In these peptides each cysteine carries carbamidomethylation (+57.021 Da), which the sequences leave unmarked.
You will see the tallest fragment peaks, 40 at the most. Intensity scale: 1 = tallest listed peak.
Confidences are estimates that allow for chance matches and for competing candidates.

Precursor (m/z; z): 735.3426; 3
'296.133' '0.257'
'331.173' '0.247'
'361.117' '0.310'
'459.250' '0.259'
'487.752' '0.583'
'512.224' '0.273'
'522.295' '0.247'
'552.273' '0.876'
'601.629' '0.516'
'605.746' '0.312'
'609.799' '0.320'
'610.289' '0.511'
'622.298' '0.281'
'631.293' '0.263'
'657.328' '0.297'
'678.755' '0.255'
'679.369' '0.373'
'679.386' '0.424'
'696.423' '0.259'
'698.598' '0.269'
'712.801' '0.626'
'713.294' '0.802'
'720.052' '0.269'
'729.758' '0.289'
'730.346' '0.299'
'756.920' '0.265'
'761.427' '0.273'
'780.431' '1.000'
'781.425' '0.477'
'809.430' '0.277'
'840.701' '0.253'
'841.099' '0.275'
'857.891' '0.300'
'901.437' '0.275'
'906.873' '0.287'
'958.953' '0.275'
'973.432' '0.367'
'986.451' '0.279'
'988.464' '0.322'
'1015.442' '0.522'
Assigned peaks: 679.369 = y5, 780.431 = y6 +T, 459.250 = y7++ +H, 487.752 = y8++ +G, 552.273 = y9++ +E, 609.799 = y10++ +N[Deamidated], 901.437 = y14++, 958.953 = y15++ +D, 986.451 = b7, 712.801 = b11++, 1015.442 = b16++, 657.328 = y11-H2O++, 296.133 = internal GHT
Best match: TWDHFWLN[Deamidated]EGHTVYLER
ID confidence: 0.98
Mods: deamidation on N8; Formula: C103H138N26O29; Explained intensity: 40%; Protein match: Leukotriene A-4 hydrolase (LTA4H, P09960); Position in protein: 311-327; Taxon: Homo sapiens; Residues the ladder does not order: T1-W2, H4-L7, V13-E16

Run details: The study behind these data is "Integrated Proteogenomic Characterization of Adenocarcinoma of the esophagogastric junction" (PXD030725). Taxonomy: Homo sapiens. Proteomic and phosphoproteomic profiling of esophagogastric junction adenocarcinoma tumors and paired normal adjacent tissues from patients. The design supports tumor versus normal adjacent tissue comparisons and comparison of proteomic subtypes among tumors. Sample details: material: esophagogastric junction tissue. Protease for the digest: trypsin. What were the spectra measured on? autoflex.